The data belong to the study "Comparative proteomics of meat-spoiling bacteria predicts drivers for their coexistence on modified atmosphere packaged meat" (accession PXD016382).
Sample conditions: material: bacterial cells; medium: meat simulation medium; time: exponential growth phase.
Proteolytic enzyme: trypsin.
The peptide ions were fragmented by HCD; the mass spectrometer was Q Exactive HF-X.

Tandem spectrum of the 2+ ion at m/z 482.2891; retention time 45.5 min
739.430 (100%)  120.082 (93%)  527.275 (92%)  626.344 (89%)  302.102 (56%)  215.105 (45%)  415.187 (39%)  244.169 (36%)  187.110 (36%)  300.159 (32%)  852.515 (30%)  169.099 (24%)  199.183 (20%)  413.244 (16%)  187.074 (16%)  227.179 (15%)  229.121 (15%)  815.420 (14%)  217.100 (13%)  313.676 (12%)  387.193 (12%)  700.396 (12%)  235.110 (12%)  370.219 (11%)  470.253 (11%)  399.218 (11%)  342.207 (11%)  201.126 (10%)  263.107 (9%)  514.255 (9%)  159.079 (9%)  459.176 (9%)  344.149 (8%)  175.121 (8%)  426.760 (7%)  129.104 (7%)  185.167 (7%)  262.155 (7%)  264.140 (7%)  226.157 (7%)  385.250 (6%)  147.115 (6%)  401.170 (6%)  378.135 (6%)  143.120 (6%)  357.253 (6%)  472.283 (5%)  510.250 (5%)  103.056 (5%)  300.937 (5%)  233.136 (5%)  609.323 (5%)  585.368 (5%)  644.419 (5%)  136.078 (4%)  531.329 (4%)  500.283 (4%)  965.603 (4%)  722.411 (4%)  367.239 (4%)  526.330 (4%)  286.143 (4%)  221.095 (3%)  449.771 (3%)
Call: YGVLVGSIR - fairly confident, 90%
Precursor mass error: +9.1 ppm; Cleavages seen: 4 of 8; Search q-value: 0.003; Measured neutral mass: 962.564 Da; Stretches of unproven order: Y1-G2, V5-I8
Peak annotations: Y immonium = 136.08 | y1 = 175.12 | b2 = 221.10 | y5 = 531.33 | y6 = 644.42